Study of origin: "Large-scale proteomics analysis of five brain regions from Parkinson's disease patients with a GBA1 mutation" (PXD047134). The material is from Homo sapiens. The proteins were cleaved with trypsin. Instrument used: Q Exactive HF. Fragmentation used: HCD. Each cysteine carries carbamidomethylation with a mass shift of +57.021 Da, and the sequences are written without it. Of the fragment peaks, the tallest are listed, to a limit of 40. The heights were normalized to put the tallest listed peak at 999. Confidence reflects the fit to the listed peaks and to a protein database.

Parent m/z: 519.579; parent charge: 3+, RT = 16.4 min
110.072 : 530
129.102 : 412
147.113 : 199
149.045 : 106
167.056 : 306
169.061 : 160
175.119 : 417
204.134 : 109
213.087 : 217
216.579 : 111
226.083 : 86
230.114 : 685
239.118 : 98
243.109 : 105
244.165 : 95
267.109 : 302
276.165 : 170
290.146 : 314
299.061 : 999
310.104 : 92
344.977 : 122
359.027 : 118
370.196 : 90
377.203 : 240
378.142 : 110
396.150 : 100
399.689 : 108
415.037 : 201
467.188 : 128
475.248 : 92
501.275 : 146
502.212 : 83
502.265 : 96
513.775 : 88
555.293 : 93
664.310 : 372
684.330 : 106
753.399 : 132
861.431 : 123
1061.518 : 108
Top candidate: HEEAPGHRPTTNPN, probability 85%
Share of listed intensity explained: 30%
Bonds covered: 4 of 13
Protein match: Cysteine and glycine-rich protein 1 (CSRP1, P21291)
Protein positions: 92-105
Protein's organism: Homo sapiens
Termini: one end was not made by the enzyme
Explained peaks: 230.114: y2, 267.109: b2, 396.150: b3, 467.188: b4, 664.310: b12^2, 213.087: y2-NH3, 378.142: b3-H2O, 110.072: immonium H